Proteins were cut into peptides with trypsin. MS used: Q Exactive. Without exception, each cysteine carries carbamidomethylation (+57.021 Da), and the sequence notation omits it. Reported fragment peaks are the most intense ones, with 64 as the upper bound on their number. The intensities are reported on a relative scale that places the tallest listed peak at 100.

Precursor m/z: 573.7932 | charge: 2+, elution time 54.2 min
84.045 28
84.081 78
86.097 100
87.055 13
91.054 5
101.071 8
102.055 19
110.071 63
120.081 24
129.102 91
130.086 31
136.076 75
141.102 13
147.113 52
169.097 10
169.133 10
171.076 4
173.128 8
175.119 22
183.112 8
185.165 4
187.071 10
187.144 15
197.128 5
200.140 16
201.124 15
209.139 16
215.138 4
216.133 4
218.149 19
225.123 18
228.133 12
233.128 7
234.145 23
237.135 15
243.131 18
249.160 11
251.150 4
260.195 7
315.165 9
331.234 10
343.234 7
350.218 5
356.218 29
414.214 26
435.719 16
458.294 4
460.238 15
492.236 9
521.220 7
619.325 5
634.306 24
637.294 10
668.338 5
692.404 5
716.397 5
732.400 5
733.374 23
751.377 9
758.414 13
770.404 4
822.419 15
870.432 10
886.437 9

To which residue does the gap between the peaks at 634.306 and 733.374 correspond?
The peaks are 99.068 apart, matching valine (V) with residue mass 99.068.

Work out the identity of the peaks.
| m/z | ion |
|---|---|
| 84.081 | imm K-NH3 |
| 86.097 | imm L/I |
| 110.071 | imm H |
| 129.102 | y1-H2O |
| 130.086 | y1-NH3 |
| 136.076 | imm Y |
| 147.113 | y1 |
| 209.139 | int(HV-CO) |
| 216.133 | y2-H2O |
| 234.145 | y2 |
| 237.135 | int(HV) |
| 249.160 | a2 |
| 251.150 | int(LH) |
| 350.218 | int(LHV) |
| 414.214 | b3 |
| 435.719 | y8(2+) |
| 521.220 | y5 |
| 634.306 | y6 |
| 733.374 | y7 |
| 870.432 | y8 |

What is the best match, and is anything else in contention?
{"YLHVLGDDSK": "almost certain, 99%"}

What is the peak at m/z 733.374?
Peak at m/z 733.374, assigned y7: the last 7 residues (VLGDDSK), charge 1+.

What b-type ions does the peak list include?
b3.